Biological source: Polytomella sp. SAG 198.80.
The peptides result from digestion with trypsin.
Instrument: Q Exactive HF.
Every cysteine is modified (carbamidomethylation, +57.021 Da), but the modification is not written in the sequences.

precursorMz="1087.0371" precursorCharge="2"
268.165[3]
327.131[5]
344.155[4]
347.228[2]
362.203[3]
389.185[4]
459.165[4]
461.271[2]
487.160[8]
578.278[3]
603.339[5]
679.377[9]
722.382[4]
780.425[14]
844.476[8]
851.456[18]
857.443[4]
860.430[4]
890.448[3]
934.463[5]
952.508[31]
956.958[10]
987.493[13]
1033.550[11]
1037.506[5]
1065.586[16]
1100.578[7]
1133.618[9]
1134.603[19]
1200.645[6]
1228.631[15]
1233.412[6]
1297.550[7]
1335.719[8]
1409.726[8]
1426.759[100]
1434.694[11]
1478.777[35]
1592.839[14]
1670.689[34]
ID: FLPDNCPTYLTATGFQSLK
How sure: strong
Modifications: only the fixed ones | Chemical formula: C99H149N23O30S | Monoisotopic mass: 2172.0561 Da | Intensity explained: 47% | Bond coverage: 8 of 18
Explained peaks:
347.23  y3
679.38  y6
780.43  y7
851.46  y8
952.51  y9
1065.59  y10
1426.76  y13
956.96  y17(2+)
1409.73  y13-17
327.13  int. PDN
487.16  int. PDNC